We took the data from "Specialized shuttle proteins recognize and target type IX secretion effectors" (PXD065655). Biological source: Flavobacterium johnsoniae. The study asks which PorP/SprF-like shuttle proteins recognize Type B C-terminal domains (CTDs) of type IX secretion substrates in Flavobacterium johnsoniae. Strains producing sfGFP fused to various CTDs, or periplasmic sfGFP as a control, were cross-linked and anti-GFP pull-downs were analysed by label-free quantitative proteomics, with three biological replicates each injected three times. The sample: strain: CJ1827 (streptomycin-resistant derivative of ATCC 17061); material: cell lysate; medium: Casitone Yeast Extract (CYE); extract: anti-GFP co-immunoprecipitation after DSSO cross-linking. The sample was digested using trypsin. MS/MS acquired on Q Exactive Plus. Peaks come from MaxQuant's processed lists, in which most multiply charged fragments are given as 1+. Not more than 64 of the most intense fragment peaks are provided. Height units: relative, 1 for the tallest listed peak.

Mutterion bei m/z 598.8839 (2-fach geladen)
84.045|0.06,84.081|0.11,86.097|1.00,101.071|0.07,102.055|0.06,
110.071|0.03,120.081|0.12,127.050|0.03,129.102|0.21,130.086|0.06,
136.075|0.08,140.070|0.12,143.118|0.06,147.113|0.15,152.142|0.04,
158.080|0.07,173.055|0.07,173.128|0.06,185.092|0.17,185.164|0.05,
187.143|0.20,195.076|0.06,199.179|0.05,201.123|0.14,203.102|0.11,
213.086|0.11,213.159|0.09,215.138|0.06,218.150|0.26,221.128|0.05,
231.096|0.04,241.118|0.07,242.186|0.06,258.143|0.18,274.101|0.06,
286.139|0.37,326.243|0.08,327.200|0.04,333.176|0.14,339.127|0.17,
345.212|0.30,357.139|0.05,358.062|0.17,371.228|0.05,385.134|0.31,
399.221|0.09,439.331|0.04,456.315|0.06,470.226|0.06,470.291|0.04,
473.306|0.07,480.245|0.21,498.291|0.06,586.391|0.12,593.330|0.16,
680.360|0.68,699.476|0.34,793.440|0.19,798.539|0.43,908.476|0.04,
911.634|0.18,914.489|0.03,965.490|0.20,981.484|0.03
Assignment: N(deam)GIIVIIKPTK
Estimated confidence: confident
Close rivals: none found
Chemical formula: C56H101N13O15
Monoisotopic mass: 1195.7540 Da
Precursor mass error: -0.6 ppm
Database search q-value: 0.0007
Precursor neutral mass: 1195.753 Da
Residues whose order the peaks leave open: N1-G2, P9-T10
Assignments: immonium L/I 86.10, y7 798.54, b3 286.14, y6 699.48, y3 345.21, y1-H2O 129.10, a3 258.14, y8 911.63, y1 147.11, y5 586.39, immonium K-NH3 84.08, b4 399.22, internal IIV 326.24, y4 473.31, b2 173.06, b5 498.29, y8^2 456.32, y1-NH3 130.09, a4 371.23, y3-H2O 327.20